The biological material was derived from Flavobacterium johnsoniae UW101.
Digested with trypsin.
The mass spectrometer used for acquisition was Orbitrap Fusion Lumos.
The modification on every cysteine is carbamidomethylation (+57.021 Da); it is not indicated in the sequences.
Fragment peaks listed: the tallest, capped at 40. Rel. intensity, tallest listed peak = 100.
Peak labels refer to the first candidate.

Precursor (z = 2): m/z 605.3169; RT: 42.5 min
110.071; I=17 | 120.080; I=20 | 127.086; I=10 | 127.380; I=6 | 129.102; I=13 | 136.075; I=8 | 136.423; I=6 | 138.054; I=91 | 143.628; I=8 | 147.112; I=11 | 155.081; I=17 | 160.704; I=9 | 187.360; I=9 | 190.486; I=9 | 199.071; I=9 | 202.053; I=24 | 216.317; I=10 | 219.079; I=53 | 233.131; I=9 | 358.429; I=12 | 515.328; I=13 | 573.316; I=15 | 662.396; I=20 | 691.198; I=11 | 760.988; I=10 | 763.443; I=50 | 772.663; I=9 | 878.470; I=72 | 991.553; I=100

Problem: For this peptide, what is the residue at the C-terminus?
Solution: Arginine, symbol R.

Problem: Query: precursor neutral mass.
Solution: 1208.619 Da, which is the difference m/z − 1.00728 multiplied by 2.

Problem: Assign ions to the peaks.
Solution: {"515.328": "y(4)", "662.396": "y(5)", "763.443": "y(6)", "878.470": "y(7)", "991.553": "y(8)", "219.079": "b(2)", "155.081": "b(2)-CH4SO", "573.316": "precursor-CH4SO++", "120.080": "Imm-F"}

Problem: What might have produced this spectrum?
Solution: AM[+15.9949]IDTFLNLR
Assignment confidence: 0.99